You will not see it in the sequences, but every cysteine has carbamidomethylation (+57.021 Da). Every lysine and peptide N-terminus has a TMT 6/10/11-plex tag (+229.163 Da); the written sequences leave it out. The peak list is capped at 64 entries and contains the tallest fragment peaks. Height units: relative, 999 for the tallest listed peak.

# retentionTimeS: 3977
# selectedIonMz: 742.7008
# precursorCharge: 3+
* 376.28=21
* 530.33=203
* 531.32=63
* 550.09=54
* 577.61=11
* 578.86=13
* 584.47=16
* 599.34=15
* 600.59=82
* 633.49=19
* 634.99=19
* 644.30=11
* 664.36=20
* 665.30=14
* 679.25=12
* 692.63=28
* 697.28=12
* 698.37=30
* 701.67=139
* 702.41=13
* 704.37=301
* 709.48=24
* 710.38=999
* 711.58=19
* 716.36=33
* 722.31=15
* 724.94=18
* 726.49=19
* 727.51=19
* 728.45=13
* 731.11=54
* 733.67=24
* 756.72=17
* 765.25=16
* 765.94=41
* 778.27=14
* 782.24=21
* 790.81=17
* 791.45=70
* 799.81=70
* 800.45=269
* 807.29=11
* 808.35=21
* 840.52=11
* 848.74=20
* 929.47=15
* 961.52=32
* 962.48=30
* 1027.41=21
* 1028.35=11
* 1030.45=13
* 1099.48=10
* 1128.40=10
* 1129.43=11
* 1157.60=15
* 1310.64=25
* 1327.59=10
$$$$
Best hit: DFATPSLHTSDQS(ph)PGK (0.99)
Elemental formula: C88[13C]8H151N22[15N]2O34P; Precursor mass error: +1.5 ppm; Explained intensity: 55%; Backbone bonds with an ion: 6 of 15; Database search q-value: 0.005; From protein: E3 ubiquitin-protein ligase RNF213 (RNF213, Q63HN8); Taxon: Homo sapiens; Residues whose order the peaks leave open: D1-P5, S6-L7, H8-T9, S10-D11, Q12-S13, P14-G15
Interpreted peaks:
  376.28 y1+
  530.33 y3+
  1027.41 y7+
  733.67 y11++
  961.52 b7+
  600.59 b9++
  701.67 b11++
  599.34 y4-H3PO4+
  808.35 y5-NH3+
  929.47 y7-H3PO4+
  799.81 b13-H3PO4++
  710.38 parent-H3PO4+++
  531.32 y3+ isotope
  1028.35 y7+ isotope

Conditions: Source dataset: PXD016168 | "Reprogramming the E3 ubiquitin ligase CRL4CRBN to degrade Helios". The specimen is from Homo sapiens. The sample: run type: fraction series; strain: Jurkat; material: cells; health: T-cell acute lymphoblastic leukemia cell line; time: 4 hours; tmt channels: vehicle (DMSO) x3, ALV1 1 µM, ALV2 1 µM; fraction: 5. Proteolysis was carried out with trypsin. Acquired on Orbitrap Fusion Lumos with CID. The fragment scans are low resolution (about ±0.5 m/z).